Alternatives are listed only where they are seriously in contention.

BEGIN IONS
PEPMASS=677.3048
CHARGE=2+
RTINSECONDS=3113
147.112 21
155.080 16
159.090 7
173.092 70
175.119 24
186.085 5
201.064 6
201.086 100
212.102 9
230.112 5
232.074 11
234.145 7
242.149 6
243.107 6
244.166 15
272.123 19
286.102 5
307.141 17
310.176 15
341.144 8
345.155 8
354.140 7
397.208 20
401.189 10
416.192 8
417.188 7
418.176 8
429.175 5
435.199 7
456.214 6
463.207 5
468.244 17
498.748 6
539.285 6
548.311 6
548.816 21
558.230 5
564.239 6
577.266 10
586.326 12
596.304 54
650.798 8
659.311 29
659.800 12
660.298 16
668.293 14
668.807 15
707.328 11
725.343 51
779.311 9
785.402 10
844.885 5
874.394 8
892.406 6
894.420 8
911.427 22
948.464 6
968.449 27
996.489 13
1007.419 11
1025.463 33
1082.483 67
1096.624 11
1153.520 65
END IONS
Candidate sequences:
1. AEAGGGWEGAASYK 0.99
PTMs: none; Chemical formula: C59H84N16O21; Precursor mass error: -3.4 ppm; Bond coverage: 12 of 13; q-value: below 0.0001; Protein's organism: Cricetulus griseus; Order not fixed by the main ion series: A1-E2
Annotated peaks: 147.112 = y1, 159.090 = imm W, 173.092 = a2, 186.085 = int. AGG, 201.086 = b2, 212.102 = int. AAS-H2O, 230.112 = int. AAS, 243.107 = int. AGGG, 272.123 = b3, 310.176 = y2, 397.208 = y3, 456.214 = y8++, 468.244 = y4, 539.285 = y5, 577.266 = y12++, 596.304 = y6, 668.293 = precursor-H2O++, 707.328 = y7-H2O, 725.343 = y7, 911.427 = y8, 968.449 = y9, 1025.463 = y10, 1082.483 = y11, 1153.520 = y12

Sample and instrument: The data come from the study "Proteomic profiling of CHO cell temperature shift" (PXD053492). Organism(s): Cricetulus griseus. Experimental condition: strain: CHO-K1 (monoclonal antibody producing); material: cells; medium: SFM-II; treatment: temperature shift to 31 °C. Proteolysis: trypsin. Fragmentation: HCD; instrument: Orbitrap Eclipse.